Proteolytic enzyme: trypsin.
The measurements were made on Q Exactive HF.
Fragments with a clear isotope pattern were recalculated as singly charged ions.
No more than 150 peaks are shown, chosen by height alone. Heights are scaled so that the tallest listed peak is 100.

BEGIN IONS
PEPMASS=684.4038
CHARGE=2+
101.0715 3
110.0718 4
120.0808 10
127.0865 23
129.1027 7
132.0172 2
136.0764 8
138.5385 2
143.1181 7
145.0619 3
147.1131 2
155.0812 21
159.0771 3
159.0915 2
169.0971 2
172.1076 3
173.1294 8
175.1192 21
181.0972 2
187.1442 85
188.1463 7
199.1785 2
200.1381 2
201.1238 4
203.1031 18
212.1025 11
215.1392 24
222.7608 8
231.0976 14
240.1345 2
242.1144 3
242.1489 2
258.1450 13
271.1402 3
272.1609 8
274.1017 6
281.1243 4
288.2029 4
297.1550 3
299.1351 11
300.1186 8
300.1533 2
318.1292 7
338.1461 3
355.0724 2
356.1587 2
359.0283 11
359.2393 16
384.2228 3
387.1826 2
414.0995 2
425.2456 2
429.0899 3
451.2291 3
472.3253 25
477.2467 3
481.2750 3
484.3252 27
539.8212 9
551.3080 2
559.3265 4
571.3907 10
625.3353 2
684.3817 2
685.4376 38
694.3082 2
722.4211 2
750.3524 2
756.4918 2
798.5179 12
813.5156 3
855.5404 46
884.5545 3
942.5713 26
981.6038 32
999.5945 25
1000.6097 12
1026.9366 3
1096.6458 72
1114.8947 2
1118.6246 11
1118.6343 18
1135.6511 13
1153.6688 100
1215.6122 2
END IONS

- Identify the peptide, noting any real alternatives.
  TLGPGSGLNVLALR
Estimated probability: 0.99
Competing matches: -

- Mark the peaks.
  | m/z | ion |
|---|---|
| 1153.6688 | y(12) |
| 187.1442 | a(2) |
| 1096.6458 | y(11) |
| 855.5404 | y(8) |
| 942.5713 | y(9) |
| 472.3253 | y(4) |
| 999.5945 | y(10) |
| 215.1392 | b(2) |
| 127.0865 | internal GP-CO |
| 175.1192 | y(1) |
| 155.0812 | internal GP |
| 359.2393 | y(3) |
| 258.1450 | internal SGL |
| 1135.6511 | y(12)-H2O |
| 798.5179 | y(7) |
| 212.1025 | internal GPG |
| 299.1351 | internal GPGS |
| 571.3907 | y(5) |
| 539.8212 | y(11)-H2O++ |
| 272.1609 | b(3) |
| 188.1463 | a(2) 13C |
| 288.2029 | y(2) |
| 242.1144 | internal PGS |
| 384.2228 | internal GLNV |
| 145.0619 | internal GS |
| 240.1345 | internal SGL-H2O |

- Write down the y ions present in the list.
  y1, y2, y3, y4, y5, y7, y8, y9, y10, y11 and y12.

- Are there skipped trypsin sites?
  None were missed.

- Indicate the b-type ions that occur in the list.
  b2 and b3.

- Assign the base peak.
  m/z 1153.6688 is y(12): the last 12 residues (GPGSGLNVLALR), charge 1+.